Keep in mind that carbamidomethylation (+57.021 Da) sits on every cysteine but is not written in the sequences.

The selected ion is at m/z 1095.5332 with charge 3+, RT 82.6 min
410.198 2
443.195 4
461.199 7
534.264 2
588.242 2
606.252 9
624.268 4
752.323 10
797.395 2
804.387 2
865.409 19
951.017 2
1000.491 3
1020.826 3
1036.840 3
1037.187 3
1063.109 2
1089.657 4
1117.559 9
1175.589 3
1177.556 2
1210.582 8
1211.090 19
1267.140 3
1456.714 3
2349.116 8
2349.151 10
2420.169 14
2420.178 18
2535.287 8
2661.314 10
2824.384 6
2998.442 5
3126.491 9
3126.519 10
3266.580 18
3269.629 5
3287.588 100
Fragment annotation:
| m/z | ion |
|---|---|
| 443.195 | b5-H2O |
| 461.199 | b5 |
| 606.252 | b6-H2O |
| 624.268 | b6 |
| 752.323 | b7 |
| 797.395 | y14²⁺ |
| 865.409 | b8 |
| 1117.559 | y20²⁺ |
| 1210.582 | y22²⁺ |
| 1211.090 | y22²⁺ 13C |
| 1267.140 | y23²⁺ |
| 2349.151 | y21 |
| 2420.169 | y22 |
| 2661.314 | y24 |
| 2824.384 | y25 |
| 2998.442 | y27 |
| 3126.491 | y28 |
First choice: SAQSSYQLADGQNELVVDLSFSHDGVNYIK
Confidence in the match: probable, 90%
Modified residues: none
Error: +4.4 ppm
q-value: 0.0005
Residues whose order the peaks leave open: S1-A2, G11-V16, V17-K30

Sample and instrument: Enzymatic digestion was performed using trypsin. Instrument = timsTOF HT.